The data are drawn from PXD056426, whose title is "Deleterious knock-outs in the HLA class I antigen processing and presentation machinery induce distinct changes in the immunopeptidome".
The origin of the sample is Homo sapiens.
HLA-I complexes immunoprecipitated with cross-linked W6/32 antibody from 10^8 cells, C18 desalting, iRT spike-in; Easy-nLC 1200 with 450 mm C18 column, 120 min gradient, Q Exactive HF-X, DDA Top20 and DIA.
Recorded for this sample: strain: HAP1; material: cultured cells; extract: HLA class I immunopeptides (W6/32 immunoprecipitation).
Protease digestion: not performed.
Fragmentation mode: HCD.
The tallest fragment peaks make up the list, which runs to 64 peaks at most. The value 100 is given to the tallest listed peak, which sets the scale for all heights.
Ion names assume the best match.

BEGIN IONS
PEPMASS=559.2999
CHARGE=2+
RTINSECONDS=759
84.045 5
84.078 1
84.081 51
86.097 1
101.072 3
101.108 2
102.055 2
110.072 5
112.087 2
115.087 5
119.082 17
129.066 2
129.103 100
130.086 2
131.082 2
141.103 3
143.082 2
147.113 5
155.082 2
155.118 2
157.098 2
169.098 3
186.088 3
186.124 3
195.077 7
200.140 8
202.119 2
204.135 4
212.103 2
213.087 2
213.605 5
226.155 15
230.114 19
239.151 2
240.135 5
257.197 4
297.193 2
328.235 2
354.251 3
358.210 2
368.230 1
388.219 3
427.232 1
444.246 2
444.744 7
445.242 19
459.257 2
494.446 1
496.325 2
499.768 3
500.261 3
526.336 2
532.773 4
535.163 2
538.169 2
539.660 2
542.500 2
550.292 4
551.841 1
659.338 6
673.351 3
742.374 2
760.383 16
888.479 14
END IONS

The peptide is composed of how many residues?
A total of 11 residues.

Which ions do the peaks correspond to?
84.05 -> immonium Q-NH3; 84.08 -> immonium K-NH3; 101.07 -> immonium Q; 101.11 -> immonium K; 129.10 -> y1-H2O; 130.09 -> y1-NH3; 147.11 -> y1; 186.12 -> y2-H2O; 202.12 -> a2; 204.14 -> y2; 212.10 -> b2-H2O; 213.09 -> b2-NH3; 230.11 -> b2; 358.21 -> b3; 388.22 -> y4; 427.23 -> y5-H2O; 444.25 -> internal KTVD; 444.74 -> y9++; 445.24 -> y5; 459.26 -> b4; 499.77 -> y10-H2O++; 500.26 -> y10-NH3++; 550.29 -> p-H2O++; 659.34 -> y7; 673.35 -> b6; 742.37 -> y8-H2O; 760.38 -> y8; 888.48 -> y9

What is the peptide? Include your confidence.
TQKTVDGPSGK
Match probability: 99%

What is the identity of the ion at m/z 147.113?
The peak at m/z 147.113 belongs to y1, i.e. the last residue (K), charge 1+.

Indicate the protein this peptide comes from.
Glyceraldehyde-3-phosphate dehydrogenase (GAPDH, P04406), residues 184 to 194.

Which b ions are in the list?
b2, b3, b4 and b6.